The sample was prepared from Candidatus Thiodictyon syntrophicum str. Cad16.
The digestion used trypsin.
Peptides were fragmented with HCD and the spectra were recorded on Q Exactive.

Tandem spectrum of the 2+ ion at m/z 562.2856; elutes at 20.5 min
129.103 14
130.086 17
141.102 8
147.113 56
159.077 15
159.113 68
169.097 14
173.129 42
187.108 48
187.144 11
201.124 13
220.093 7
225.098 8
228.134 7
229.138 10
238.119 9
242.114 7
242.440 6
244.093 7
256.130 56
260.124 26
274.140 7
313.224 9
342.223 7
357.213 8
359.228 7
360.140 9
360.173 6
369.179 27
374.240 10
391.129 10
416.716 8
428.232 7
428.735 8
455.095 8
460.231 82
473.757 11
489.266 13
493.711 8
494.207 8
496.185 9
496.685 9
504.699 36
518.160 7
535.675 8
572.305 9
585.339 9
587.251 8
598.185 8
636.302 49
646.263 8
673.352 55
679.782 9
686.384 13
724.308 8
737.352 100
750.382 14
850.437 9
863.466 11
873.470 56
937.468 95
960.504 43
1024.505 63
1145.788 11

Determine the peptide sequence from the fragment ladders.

With m/z 562.2856 and charge 2+, the precursor has a neutral mass of 1122.557 Da.

y series, reading in from the C-terminus, initial value water plus a proton (19.018):
y1 147.113: +128.095 = K
y3 374.240: +227.127 = a gap that could be A + R, or L/I + N, or Q + V
y4 489.266: +115.026 = D
y5 636.302: +147.036 = M(+15.99)
y6 737.352: +101.050 = T
y7 850.437: +113.085 = L/I
y8 937.468: +87.031 = S
y9 1024.505: +87.037 = S
From the final y ion to the whole peptide (MH+): 99.06 = V

b series, read from the N-terminus, beginning at a proton (1.007):
b2 187.108: +186.101 = a gap that could be S + V
b3 274.140: +87.032 = S

Reading, N- to C-terminus: VSSLTM(+15.99)D[gap 227.127]K (unresolved stretches are given as masses). I and L are not distinguished.

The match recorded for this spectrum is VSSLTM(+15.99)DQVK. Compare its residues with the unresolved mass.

227.127 = QV (calculated 227.127)
The peptide's calculated mass is 1122.559 Da.

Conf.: 0.99
Annotation: 147.113 (y1), 374.240 (y3), 489.266 (y4), 636.302 (y5), 737.352 (y6), 369.179 (y6²⁺), 850.437 (y7), 937.468 (y8), 1024.505 (y9), 187.108 (b2), 274.140 (b3), 129.103 (y1-H2O), 130.086 (y1-NH3), 357.213 (y3-NH3), 572.305 (y5-CH4SO), 673.352 (y6-CH4SO), 360.173 (y6-H2O²⁺), 416.716 (y7-H2O²⁺), 873.470 (y8-CH4SO), 460.231 (y8-H2O²⁺), 960.504 (y9-CH4SO), 169.097 (b2-H2O), 256.130 (b3-H2O), 159.113 (a2), 173.129 (internal SL-CO), 201.124 (internal SL), 228.134 (internal QV), 244.093 (internal DQ), 391.129 (internal M(+15.99)DQ)